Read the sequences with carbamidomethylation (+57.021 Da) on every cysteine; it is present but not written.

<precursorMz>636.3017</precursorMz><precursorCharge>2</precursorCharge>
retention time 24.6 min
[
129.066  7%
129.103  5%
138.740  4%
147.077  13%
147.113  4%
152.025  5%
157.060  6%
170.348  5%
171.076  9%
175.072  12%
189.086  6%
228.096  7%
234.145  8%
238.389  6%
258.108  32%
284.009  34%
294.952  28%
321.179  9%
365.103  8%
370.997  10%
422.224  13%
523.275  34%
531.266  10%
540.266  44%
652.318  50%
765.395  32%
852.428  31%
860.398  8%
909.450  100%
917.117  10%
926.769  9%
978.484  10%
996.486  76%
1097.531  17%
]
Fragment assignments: 129.103 -> y1-H2O; 147.077 -> a2; 147.113 -> y1; 157.060 -> b2-H2O; 171.076 -> int(ST-H2O); 175.072 -> b2; 189.086 -> int(ST); 234.145 -> y2; 258.108 -> b3-H2O; 321.179 -> y3; 422.224 -> y4; 523.275 -> y5; 540.266 -> y11-H2O++; 652.318 -> y6; 765.395 -> y7; 852.428 -> y8; 909.450 -> y9; 978.484 -> y10-H2O; 996.486 -> y10; 1097.531 -> y11
Possible identities: {"SSTSGSLETTSSK": 0.99}
Error: -0.0 ppm
Bond coverage: 11 of 12
Source protein: Cation channel sperm-associated protein 4 (CATSPER4, Q7RTX7)
Position in protein: 423-435
Taxon: Homo sapiens

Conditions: Organism: Homo sapiens. Protease: trypsin. Fragmentation: HCD.